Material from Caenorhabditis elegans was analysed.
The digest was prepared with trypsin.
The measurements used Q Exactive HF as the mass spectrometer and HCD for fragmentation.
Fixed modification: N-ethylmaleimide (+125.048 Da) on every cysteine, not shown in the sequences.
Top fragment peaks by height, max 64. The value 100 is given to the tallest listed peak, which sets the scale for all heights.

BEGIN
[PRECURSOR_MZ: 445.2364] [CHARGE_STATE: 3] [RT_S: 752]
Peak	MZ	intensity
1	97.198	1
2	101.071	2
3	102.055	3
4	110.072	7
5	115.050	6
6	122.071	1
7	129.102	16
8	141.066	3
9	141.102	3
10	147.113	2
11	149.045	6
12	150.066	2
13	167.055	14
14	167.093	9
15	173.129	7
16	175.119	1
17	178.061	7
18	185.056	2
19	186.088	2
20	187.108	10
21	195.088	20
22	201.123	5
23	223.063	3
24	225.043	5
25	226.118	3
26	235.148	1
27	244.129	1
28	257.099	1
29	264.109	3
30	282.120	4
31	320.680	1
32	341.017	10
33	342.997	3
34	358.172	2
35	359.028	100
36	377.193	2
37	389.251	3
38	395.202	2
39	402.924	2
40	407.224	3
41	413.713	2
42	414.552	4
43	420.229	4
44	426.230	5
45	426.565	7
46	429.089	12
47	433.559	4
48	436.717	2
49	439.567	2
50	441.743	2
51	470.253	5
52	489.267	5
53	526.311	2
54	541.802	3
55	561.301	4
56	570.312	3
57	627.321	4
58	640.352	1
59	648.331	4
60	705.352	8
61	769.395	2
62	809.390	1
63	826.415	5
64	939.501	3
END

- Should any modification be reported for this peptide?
  Yes. The peptide carries the following: a diglycine remnant of ubiquitin on K10.

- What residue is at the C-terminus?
  Residue: lysine (K).

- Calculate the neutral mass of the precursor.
  1332.687 Da, the result of (m/z minus 1.00728) times 3.

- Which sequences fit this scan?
  GHSIIGENHK(+114.04)K
How sure: 99%

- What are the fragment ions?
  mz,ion
195.088,b(2)
129.102,y(1)-H2O
167.093,a(2)
110.072,immonium H
426.565,y(10)^3+ iso1
426.230,y(10)^3+
826.415,y(6)
470.253,y(7)^2+
282.120,b(3)
102.055,immonium E
939.501,y(7)
389.251,y(2)
570.312,y(9)^2+
264.109,b(3)-H2O
377.193,b(4)-H2O
439.567,prec-NH3^3+
769.395,y(5)
147.113,y(1)
526.311,y(3)
413.713,y(6)^2+
395.202,b(4)
640.352,y(4)
809.390,y(6)-NH3
320.680,y(4)^2+